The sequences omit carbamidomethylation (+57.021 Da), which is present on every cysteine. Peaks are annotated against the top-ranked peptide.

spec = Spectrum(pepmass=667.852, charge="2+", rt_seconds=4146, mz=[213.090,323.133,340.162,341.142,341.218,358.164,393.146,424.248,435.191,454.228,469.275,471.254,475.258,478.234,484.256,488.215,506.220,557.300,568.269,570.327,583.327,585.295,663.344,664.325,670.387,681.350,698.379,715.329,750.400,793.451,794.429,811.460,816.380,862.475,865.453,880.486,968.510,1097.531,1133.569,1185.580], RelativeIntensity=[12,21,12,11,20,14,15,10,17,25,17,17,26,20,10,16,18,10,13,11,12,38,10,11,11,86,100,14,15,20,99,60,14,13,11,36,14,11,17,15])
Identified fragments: 340.162 = b3-H2O; 341.142 = b3-NH3; 341.218 = int. INL; 435.191 = int. LSSM[Oxidation]; 454.228 = b4-NH3; 469.275 = int. QINL; 471.254 = b4; 506.220 = y5-H2O; 557.300 = a5; 568.269 = b5-NH3; 585.295 = b5; 670.387 = a6; 681.350 = b6-NH3; 698.379 = b6; 750.400 = y7; 793.451 = b7-H2O; 794.429 = b7-NH3; 811.460 = b7; 880.486 = b8-H2O; 1185.580 = b11-H2O
Proposed peptide: QTQINLLSSM[Oxidation]AI [90%]
Mods: oxidation on M10
Formula: C56H99N15O20S
Cleavages seen: 4 of 11
Order taken from the database: Q1-I4, S8-I12

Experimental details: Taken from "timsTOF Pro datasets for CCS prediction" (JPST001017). The sample was taken from Escherichia coli. Sample conditions: run type: fraction series; extract: tryptic digest, SCX StageTip fractionation; fraction: SCX fraction 2. Proteins were proteolysed with trypsin. For these measurements the instrument was timsTOF Pro.